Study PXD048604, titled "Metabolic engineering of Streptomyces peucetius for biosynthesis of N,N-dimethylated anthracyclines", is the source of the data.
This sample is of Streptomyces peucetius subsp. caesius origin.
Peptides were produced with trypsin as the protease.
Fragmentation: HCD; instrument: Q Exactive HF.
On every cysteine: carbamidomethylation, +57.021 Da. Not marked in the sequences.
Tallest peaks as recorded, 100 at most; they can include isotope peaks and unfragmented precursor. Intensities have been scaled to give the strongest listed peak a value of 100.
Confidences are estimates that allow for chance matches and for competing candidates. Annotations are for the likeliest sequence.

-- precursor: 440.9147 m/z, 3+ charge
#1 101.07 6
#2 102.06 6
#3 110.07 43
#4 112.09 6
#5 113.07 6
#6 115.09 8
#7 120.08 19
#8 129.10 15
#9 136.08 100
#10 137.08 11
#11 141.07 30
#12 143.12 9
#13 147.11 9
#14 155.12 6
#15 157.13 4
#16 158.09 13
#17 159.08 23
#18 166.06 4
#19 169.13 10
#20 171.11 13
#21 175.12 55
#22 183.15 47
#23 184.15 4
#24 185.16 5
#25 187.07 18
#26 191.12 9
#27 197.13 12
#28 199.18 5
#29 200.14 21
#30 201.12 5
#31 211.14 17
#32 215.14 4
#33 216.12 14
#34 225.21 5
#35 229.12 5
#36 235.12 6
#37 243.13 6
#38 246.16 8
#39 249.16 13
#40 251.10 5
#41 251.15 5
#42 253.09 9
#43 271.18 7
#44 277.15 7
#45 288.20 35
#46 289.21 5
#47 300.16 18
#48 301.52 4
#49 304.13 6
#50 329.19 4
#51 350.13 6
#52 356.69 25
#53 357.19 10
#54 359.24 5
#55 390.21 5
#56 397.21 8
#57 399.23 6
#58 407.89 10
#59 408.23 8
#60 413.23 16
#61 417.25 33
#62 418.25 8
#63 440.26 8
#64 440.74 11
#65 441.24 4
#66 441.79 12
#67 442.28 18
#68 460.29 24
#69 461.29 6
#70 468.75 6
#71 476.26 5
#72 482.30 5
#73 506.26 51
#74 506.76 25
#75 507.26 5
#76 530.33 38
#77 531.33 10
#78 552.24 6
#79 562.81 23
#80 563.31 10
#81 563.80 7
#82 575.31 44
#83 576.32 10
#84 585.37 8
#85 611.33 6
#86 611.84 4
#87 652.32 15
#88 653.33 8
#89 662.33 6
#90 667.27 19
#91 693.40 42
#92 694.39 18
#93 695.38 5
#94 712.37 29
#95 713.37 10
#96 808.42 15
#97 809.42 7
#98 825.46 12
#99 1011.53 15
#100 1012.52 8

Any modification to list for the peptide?
None.

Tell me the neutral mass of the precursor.
The expression (m/z − 1.00728) × 3 evaluates to 1319.722 Da.

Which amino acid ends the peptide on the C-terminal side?
Arginine, written R.

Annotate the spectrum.
175.12,y1 +R
246.16,y2 +A
359.24,y3 +L
460.29,y4 +T
575.31,y5 +D
712.37,y6 +H
356.69,y6++
825.46,y7 +L
413.23,y7++
1011.53,y9 +GE
506.26,y9++
562.81,y10++ +L
611.33,y11++ +P
407.89,y11+++
197.13,b2 +VP
158.09,y1-NH3
442.28,y4-H2O
468.75,y8-H2O++
169.13,a2
300.16,int LGE
397.21,int PLGE
102.06,E immonium
110.07,H immonium
112.09,R-NH3 immonium
357.19,y6++ M+1
408.23,y11+++ M+1
461.29,y4 M+1
506.76,y9++ M+1
507.26,y9++ M+2
563.31,y10++ M+1
576.32,y5 M+1
713.37,y6 M+1

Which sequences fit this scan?
VPLGELHDTLAR
Certainty: high